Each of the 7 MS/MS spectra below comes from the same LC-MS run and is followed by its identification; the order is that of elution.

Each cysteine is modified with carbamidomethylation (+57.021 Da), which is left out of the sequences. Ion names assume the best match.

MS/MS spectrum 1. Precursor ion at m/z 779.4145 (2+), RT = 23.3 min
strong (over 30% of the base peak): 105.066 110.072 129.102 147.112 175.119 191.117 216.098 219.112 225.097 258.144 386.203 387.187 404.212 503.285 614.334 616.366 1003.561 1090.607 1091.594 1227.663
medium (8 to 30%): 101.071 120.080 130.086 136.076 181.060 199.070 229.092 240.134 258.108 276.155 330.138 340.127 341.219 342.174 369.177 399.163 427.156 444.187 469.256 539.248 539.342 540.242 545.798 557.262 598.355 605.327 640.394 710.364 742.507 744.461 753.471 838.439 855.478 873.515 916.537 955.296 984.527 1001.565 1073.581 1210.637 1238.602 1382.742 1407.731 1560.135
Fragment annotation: {"imm Q": 101.071, "y1-H2O": 129.102, "y1-NH3": 130.086, "y1": 147.112, "b2-NH3": 199.070, "b2": 216.098, "y2-H2O": 258.144, "y2": 276.155, "b3": 330.138, "int. LVQ": 341.219, "int. NNL": 342.174, "y3-H2O": 386.203, "y3-NH3": 387.187, "y3": 404.212, "b4-NH3": 427.156, "b4": 444.187, "y4": 503.285, "b5-H2O": 539.248, "b5-NH3": 540.242, "b5": 557.262, "y5-H2O": 598.355, "y5": 616.366, "y6": 744.461, "y7-H2O": 855.478, "y7": 873.515, "y8-NH3": 984.527, "y8": 1001.565}
Sequences that fit: {"SQNNLQEKLVQEK": "high"}
Chemical formula: C65H112N20O24 | Monoisotopic mass: 1556.8158 Da | Error: -0.9 ppm | Order not fixed by the main ion series: S1-Q2

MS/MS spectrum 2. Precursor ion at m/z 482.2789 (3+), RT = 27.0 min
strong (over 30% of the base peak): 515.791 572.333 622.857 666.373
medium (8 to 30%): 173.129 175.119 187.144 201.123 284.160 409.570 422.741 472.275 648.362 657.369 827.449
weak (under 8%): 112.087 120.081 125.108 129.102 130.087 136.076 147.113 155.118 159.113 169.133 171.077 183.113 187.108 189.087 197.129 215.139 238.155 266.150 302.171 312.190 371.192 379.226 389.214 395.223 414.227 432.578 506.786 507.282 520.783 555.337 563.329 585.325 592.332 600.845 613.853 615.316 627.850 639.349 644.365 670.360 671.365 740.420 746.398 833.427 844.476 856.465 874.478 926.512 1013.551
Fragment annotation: {"imm R-NH3": 112.087, "int. SV-CO": 159.113, "int. ST-H2O": 171.077, "a2": 173.129, "y1": 175.119, "b2-H2O": 183.113, "int. SV": 187.108, "int. TL-CO": 187.144, "int. ST": 189.087, "int. TL-H2O": 197.129, "b2": 201.123, "int. TL": 215.139, "b3-H2O": 284.160, "b3": 302.171, "y6++": 379.226, "y7-NH3++": 414.227, "y7++": 422.741, "y8++": 472.275, "y9-H2O++": 506.786, "y9-NH3++": 507.282, "y9++": 515.791, "y4-NH3": 555.337, "y10-H2O++": 563.329, "y10++": 572.333, "y11-H2O++": 613.853, "y11++": 622.857, "y12-H2O++": 657.369, "y12++": 666.373, "y6-NH3": 740.420, "y7-NH3": 827.449, "y7": 844.476, "y8-NH3": 926.512, "y9-NH3": 1013.551}
Sequences that fit: {"LSTLSVSGQQLRR": "high"}
Chemical formula: C60H109N21O20 | Monoisotopic mass: 1443.8158 Da | Error: -0.6 ppm | Order not fixed by the main ion series: G8-R12

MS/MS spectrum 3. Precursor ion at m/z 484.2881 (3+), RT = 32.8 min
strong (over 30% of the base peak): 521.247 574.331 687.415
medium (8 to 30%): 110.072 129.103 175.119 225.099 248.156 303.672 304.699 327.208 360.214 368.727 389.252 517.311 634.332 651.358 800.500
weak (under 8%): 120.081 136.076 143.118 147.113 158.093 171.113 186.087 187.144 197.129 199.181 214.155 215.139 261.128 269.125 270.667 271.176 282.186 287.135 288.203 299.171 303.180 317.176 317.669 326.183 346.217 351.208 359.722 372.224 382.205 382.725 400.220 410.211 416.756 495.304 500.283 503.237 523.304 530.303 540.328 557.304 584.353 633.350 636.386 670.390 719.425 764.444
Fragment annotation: {"imm H": 110.072, "int. GL-CO": 143.118, "y1-NH3": 158.093, "int. GL": 171.113, "y1": 175.119, "int. GQ": 186.087, "int. TL-CO": 187.144, "int. TL-H2O": 197.129, "int. TL": 215.139, "b2": 225.099, "int. GQT-H2O": 269.125, "y2-NH3": 271.176, "int. GQT": 287.135, "y2": 288.203, "int. GLQ": 299.171, "b6-H2O++": 317.176, "b6-NH3++": 317.669, "b6++": 326.183, "y3-NH3": 372.224, "b7++": 382.725, "y3": 389.252, "int. LGQT": 400.220, "b4": 410.211, "a5": 495.304, "y4-NH3": 500.283, "y4": 517.311, "b5": 523.304, "y5-NH3": 557.304, "y5": 574.331, "b6-H2O": 633.350, "b6-NH3": 634.332, "b6": 651.358, "y6-NH3": 670.390, "y6": 687.415, "b7": 764.444, "y7": 800.500}
Sequences that fit: {"HSKGLQILGQTLR": "high"}
Chemical formula: C63H111N21O18 | Monoisotopic mass: 1449.8416 Da | Error: +0.6 ppm | Order not fixed by the main ion series: H1-S2, K3-G4

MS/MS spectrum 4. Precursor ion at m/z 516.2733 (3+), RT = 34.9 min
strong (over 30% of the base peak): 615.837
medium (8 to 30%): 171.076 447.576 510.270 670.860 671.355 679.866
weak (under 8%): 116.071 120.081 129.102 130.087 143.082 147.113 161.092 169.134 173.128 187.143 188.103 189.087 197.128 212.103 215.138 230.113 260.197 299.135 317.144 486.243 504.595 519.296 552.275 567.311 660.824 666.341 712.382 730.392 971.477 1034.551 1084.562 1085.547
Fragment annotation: {"imm F": 120.081, "y1-H2O": 129.102, "y1-NH3": 130.087, "y1": 147.113, "a2": 161.092, "int. PV-CO": 169.134, "b2-H2O": 171.076, "b2": 189.087, "int. PV": 197.128, "int. TQ-H2O": 212.103, "int. TQ": 230.113, "y2": 260.197, "b3-H2O": 299.135, "b3": 317.144, "precursor-H2O+++": 510.270, "y4": 519.296, "y9++": 567.311, "y10++": 615.837, "y11-H2O++": 670.860, "y11-NH3++": 671.355, "y11++": 679.866, "int. PVPRFD": 712.382, "y12++": 730.392, "y8": 1034.551}
Sequences that fit: {"STQPVPRFDCVLK": "high"}
Chemical formula: C68H111N19O20S | Monoisotopic mass: 1545.7973 Da | Error: +0.5 ppm | Order not fixed by the main ion series: P6-D9, C10-V11

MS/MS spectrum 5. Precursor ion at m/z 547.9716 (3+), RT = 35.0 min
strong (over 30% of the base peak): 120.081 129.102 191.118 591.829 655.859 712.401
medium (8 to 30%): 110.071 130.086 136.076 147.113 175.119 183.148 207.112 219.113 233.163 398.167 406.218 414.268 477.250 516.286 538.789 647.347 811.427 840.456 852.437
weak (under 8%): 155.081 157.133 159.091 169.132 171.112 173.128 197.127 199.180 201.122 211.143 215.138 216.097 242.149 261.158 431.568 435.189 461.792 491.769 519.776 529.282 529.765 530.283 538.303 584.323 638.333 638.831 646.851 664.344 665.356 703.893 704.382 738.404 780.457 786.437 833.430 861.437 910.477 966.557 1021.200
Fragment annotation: {"imm H": 110.071, "imm F": 120.081, "int. SI-CO": 173.128, "y1": 175.119, "a2": 191.118, "int. SI": 201.122, "int. QS": 216.097, "b2": 219.113, "int. FI-CO": 233.163, "int. IQ": 242.149, "int. FI": 261.158, "y7++": 491.769, "b5-H2O": 529.282, "y9++": 591.829, "y10-H2O++": 646.851, "y10-NH3++": 647.347, "y10++": 655.859, "y11-NH3++": 703.893, "y11++": 712.401}
Sequences that fit: {"AFIQSICLIRHQR": "fairly high"}
Chemical formula: C72H120N24O18S | Monoisotopic mass: 1640.8933 Da | Error: -0.2 ppm | Order not fixed by the main ion series: A1-F2, S5-I6, C7-Q12

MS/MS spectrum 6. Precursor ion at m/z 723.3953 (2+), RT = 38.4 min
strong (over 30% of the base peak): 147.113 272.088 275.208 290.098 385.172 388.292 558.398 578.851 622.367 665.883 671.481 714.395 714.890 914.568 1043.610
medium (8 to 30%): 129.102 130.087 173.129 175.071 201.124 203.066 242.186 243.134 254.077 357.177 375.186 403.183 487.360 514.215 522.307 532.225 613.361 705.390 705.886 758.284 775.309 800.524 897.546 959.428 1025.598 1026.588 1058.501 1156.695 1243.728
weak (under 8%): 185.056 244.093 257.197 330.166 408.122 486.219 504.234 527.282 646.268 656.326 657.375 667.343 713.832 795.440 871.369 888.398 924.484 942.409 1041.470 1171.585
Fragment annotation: {"y1-H2O": 129.102, "y1-NH3": 130.087, "y1": 147.113, "int. SL-CO": 173.129, "a2": 175.071, "b2-H2O": 185.056, "int. SL": 201.124, "b2": 203.066, "int. LK": 242.186, "int. LE": 243.134, "int. EN": 244.093, "y2-H2O": 257.197, "b3-H2O": 272.088, "y2": 275.208, "b3": 290.098, "int. SLE": 330.166, "int. LEN": 357.177, "a4": 375.186, "b4-H2O": 385.172, "y3": 388.292, "b4": 403.183, "int. LENE": 486.219, "y4": 487.360, "a5": 504.234, "b5-H2O": 514.215, "y9++": 522.307, "b5": 532.225, "y5": 558.398, "y10++": 578.851, "y11-H2O++": 613.361, "y11++": 622.367, "b6": 646.268, "y12-NH3++": 657.375, "y12++": 665.883, "y6": 671.481, "precursor-H2O++": 714.395, "precursor-NH3++": 714.890, "b7-NH3": 758.284, "b7": 775.309, "y7": 800.524, "b8-NH3": 871.369, "b8": 888.398, "y8-NH3": 897.546, "y8": 914.568, "b9-NH3": 942.409, "b9": 959.428, "y9-H2O": 1025.598, "y9-NH3": 1026.588, "b10-NH3": 1041.470, "y9": 1043.610, "b10": 1058.501, "y10": 1156.695, "b11": 1171.585, "y11": 1243.728}
Sequences that fit: {"DSSLENEIAVLKK": "high"}
Chemical formula: C62H108N16O23 | Monoisotopic mass: 1444.7773 Da | Error: -0.9 ppm | Order not fixed by the main ion series: none

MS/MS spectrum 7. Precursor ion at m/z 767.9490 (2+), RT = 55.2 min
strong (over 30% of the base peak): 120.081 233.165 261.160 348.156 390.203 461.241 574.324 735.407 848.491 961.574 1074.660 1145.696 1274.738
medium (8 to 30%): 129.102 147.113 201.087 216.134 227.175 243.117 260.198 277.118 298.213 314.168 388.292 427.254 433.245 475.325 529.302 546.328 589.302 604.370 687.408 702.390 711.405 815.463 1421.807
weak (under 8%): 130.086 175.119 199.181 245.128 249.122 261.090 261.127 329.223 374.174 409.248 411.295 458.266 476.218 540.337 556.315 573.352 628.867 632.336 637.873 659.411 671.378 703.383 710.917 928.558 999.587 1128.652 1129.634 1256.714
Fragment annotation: {"imm F": 120.081, "y1-H2O": 129.102, "y1-NH3": 130.086, "y1": 147.113, "int. LL-CO": 199.181, "int. EA": 201.087, "int. SK": 216.134, "int. LL": 227.175, "a2": 233.165, "int. FE-CO": 249.122, "y2": 260.198, "int. ME": 261.090, "b2": 261.160, "int. FE": 277.118, "int. ALL": 298.213, "int. FEA": 348.156, "int. IME": 374.174, "y3": 388.292, "b3": 390.203, "int. ALLI": 411.295, "int. EALL": 427.254, "a4": 433.245, "b4": 461.241, "y4": 475.325, "int. MESK": 476.218, "a5": 546.328, "b5-H2O": 556.315, "y10++": 573.352, "b5": 574.324, "y5": 604.370, "y11-H2O++": 628.867, "y11++": 637.873, "a6": 659.411, "b6": 687.408, "y12++": 711.405, "y6": 735.407, "y7": 848.491, "y8": 961.574, "y9": 1074.660, "y10": 1145.696, "y11": 1274.738, "y12": 1421.807}
Sequences that fit: {"IFEALLIMESKLK": "high"}
Chemical formula: C72H123N15O19S | Monoisotopic mass: 1533.8840 Da | Error: -0.4 ppm | Order not fixed by the main ion series: none

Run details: Sample details: run type: standard. The fragments were produced by HCD. Material: synthetic peptides.